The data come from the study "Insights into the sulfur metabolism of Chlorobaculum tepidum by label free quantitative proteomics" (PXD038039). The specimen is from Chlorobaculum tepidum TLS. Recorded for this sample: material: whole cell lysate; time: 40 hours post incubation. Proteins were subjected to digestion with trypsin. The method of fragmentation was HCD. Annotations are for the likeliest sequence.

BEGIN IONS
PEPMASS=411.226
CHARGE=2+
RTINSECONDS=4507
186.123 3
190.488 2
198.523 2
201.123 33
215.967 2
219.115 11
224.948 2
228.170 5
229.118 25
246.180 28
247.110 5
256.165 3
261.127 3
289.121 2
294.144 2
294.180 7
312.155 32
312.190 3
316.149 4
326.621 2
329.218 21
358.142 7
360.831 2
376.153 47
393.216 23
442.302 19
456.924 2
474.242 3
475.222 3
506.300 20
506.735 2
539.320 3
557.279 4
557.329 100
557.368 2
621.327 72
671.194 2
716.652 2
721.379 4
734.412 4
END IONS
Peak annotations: 201.123 b2; 228.170 y2-H2O; 246.180 y2; 316.149 b3; 329.218 y3-CH4SO; 376.153 int DLM(ox); 393.216 y3; 442.302 y4-CH4SO; 475.222 int DLM(ox)V; 506.300 y4; 557.329 y5-CH4SO; 621.327 y5; 734.412 y6
Leading candidate: SIDLM(ox)VK
Probability correct: 99%
PTMs: oxidation on M5; Formula: C35H64N8O12S; Monoisotopic mass: 820.4364 Da; Matched intensity: 73%; Bond coverage: 5 of 6; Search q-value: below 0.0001; Taxon: Chlorobaculum tepidum; Order not fixed by the main ion series: V6-K7